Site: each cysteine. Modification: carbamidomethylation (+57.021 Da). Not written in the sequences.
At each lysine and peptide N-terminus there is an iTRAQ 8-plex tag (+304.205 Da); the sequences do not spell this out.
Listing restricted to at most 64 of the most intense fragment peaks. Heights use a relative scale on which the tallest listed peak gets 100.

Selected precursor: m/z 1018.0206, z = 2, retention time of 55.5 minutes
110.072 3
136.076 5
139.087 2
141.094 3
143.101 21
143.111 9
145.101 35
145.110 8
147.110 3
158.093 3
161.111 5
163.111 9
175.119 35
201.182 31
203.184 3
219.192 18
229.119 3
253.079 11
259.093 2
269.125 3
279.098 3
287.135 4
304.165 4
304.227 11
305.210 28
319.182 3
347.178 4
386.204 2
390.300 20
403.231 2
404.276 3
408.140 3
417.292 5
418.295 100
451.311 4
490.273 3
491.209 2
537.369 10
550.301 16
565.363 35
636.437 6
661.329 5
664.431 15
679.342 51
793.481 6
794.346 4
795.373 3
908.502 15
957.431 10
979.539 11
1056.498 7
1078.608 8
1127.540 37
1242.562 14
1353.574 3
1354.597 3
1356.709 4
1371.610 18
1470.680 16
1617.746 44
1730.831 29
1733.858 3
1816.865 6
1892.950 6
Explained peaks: imm(Y) at 136.076, y1-NH3 at 158.093, y1 at 175.119, int(VE) at 229.119, int(YD) at 279.098, y2-NH3 at 287.135, y2 at 304.165, y3-NH3 at 386.204, a1 at 390.300, y3 at 403.231, int(YDE) at 408.140, b1 at 418.295, a2 at 537.369, y4 at 550.301, b2 at 565.363, a3 at 636.437, y5-H2O at 661.329, b3 at 664.431, y5 at 679.342, b4 at 793.481, b5 at 908.502, y7 at 957.431, b6 at 979.539, y8 at 1056.498, b7 at 1078.608, y9 at 1127.540, y10 at 1242.562, y11-NH3 at 1354.597, b9 at 1356.709, y11 at 1371.610, y12 at 1470.680, y13 at 1617.746
Best hit: IFVEDAVYDEFVER
Assignment confidence: secure, 99%
Mods: only the fixed ones
Elemental formula: C87[13C]7H139N20[15N]O29
Monoisotopic mass: 2034.0253 Da
Precursor error: +0.7 ppm
Intensity explained: 65%
From protein: Aldehyde dehydrogenase domain-containing protein (C7M84_011281, A0A423T1K3)
Protein positions: 331-344
Measured neutral mass: 2034.027 Da
Order taken from the database: Y8-D9

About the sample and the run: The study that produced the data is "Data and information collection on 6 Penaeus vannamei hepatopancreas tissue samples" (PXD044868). Organism: Penaeus vannamei. Sample details: material: hepatopancreas; treatment: white spot syndrome virus infection; time: 12 h post infection. Protease: trypsin. Mass spectrometer used: Q Exactive HF.